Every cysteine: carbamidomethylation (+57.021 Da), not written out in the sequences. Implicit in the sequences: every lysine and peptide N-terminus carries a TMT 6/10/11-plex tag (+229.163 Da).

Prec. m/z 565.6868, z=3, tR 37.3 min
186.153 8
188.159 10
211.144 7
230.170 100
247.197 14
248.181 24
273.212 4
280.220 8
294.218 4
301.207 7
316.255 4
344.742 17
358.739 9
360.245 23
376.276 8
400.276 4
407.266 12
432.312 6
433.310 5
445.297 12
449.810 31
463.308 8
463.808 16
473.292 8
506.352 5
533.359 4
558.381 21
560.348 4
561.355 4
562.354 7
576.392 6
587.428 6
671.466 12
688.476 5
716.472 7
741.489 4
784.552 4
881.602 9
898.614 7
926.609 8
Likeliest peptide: KEPLIIS[Phospho]K
Probability correct: 85%
Also possible: KEPLILS[Phospho]K (prob. 10%)
The I/L forms fit the peaks equally well.
Modified residues: phosphorylation on S7
Calculated mass: 1694.0352 Da
Explained intensity: 52%
Bond coverage: 5 of 7
Measured neutral mass: 1694.039 Da
Residues the ladder does not order: I5-S7
Peak annotations (top candidate): 230.170 [tag ion]; 558.381 [y3-H3PO4]; 463.808 [b4++]; 671.466 [y4-H3PO4]; 445.297 [y2-H3PO4]; 407.266 [b3++]; 358.739 [b2++]; 881.602 [y6-H3PO4]; 926.609 [b4]; 376.276 [y1]; 898.614 [a4]; 716.472 [b2]; 587.428 [b1]; 688.476 [a2]; 294.218 [b1++]; 784.552 [y5-H3PO4]

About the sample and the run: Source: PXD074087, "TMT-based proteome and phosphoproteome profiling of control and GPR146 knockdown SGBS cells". Organism: Homo sapiens. The sample: strain: SGBS; material: preadipocyte cells; extract: TiO2-enriched phosphopeptides; multiplexed conditions: control and GPR146 knockdown, 3 replicates each. Digestion was done with trypsin. Tandem mass spectra were obtained on Orbitrap Fusion Lumos by means of HCD fragmentation.